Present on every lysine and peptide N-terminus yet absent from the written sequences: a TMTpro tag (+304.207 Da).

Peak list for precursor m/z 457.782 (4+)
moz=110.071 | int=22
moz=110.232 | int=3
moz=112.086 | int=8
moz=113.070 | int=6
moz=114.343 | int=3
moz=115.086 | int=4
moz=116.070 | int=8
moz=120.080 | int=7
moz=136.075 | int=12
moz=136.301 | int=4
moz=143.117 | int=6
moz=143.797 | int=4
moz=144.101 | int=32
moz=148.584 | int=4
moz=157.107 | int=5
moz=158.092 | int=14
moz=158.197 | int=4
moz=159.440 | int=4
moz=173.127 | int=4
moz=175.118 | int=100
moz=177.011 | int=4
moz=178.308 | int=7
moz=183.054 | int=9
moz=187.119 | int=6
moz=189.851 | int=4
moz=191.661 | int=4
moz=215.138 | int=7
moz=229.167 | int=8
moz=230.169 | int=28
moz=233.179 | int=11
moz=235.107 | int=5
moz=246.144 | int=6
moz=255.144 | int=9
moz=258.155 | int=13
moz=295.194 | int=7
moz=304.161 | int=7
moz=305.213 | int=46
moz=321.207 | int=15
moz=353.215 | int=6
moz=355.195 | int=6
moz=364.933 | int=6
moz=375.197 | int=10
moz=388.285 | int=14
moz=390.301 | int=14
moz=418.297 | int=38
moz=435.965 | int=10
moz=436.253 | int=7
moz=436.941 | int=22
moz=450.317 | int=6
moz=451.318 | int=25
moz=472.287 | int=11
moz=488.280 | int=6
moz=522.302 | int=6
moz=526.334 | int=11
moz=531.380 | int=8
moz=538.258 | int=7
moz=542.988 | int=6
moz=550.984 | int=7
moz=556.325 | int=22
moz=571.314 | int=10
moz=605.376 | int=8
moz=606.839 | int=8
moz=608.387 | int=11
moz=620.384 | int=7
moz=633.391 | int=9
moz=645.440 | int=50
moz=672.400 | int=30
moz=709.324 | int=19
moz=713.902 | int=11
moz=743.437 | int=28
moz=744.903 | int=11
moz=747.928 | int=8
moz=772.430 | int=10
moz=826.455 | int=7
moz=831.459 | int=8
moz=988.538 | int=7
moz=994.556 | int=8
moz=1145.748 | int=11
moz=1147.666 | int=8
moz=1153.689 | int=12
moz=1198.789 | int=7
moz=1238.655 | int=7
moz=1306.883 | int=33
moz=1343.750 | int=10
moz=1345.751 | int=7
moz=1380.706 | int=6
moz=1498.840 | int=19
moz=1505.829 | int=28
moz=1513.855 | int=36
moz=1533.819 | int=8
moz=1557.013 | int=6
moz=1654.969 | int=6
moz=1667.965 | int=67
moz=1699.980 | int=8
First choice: LLRKGNYAER
Confidence: 0.99
Close rivals: none found
Chemical formula: C69[13C]14H140N20[15N]4O21
Calculated mass: 1827.0976 Da
Bond coverage: 8 of 9
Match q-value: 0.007
Observed mass: 1827.099 Da
Interpreted peaks: {"175.118": "y1", "304.161": "y2", "375.197": "y3", "538.258": "y4", "709.324": "y6", "571.314": "y7++", "418.297": "b1", "531.380": "b2", "157.107": "y1-H2O", "158.092": "y1-NH3", "390.301": "a1", "112.086": "imm. R-NH3", "136.075": "imm. Y", "305.213": "whole tag"}

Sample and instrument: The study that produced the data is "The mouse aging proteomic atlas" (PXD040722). organism=Mus musculus. Sample details: strain: C57BL/6J; genotype: wild type; mixed in run: ages 6, 15, 24 and 30 months. Enzymatic digestion was performed using trypsin. Data were collected on Orbitrap Fusion Lumos.